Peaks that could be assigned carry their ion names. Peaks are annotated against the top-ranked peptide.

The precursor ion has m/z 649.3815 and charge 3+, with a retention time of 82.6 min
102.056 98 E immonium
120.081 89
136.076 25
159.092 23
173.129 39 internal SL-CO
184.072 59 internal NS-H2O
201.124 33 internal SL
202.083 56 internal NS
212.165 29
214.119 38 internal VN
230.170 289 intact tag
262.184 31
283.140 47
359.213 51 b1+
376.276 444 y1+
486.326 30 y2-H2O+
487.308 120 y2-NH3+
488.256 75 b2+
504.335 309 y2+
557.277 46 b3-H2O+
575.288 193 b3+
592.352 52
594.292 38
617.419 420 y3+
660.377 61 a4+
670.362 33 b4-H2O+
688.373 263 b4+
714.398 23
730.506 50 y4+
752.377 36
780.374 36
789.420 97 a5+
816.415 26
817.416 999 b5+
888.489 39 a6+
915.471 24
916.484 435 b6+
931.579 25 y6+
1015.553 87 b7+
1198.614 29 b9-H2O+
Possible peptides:
1. [TMT6plex]-EESLEVVNSILQK[TMT6plex] (secure)
Modified residues: a TMT 6/10/11-plex tag on the N-terminus and a TMT 6/10/11-plex tag on K13
Molecular formula: C80[13C]8H150N18[15N]2O28
Precursor error: +4.6 ppm
Matched intensity: 90%
Cleavages seen: 11 of 12
Protein: Cytosolic 5'-nucleotidase 3A (Nt5c3a, Q9D020)
Organism: Mus musculus
Precursor neutral mass: 1945.123 Da
Residues the ladder does not order: N8-S9

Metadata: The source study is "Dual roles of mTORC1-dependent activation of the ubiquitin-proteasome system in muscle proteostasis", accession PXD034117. The biological material was derived from Mus musculus. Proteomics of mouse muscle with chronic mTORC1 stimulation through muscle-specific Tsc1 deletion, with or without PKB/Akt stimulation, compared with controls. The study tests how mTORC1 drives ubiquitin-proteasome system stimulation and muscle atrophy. The sample: material: skeletal muscle. Digested with trypsin. The instrument was Q Exactive HF.